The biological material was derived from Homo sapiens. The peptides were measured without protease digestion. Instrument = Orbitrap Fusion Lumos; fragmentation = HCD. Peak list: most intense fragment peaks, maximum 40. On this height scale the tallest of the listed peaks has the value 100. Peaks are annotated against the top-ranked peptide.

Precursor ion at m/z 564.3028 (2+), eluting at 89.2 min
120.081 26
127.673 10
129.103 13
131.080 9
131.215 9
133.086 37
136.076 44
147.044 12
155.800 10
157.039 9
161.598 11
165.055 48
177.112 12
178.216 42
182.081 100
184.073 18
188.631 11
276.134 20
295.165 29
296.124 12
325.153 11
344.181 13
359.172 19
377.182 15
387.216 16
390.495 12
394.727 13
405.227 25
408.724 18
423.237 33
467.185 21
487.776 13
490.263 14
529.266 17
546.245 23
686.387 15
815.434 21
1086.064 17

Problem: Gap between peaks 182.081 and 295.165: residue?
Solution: The gap comes to 113.084. The residue that fits is leucine or isoleucine (L/I), residue mass 113.084.

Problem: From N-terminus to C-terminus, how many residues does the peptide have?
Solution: 9 residues in total.

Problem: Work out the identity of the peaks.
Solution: 182.081 [y1], 295.165 [y2], 276.134 [b2], 377.182 [b3], 490.263 [b4], 359.172 [b3-H2O], 686.387 [b6-H2O], 815.434 [b7-H2O], 344.181 [int. LTE], 120.081 [imm(F)], 136.076 [imm(Y)]

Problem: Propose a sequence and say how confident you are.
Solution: FQTILTEIY (high, 99%)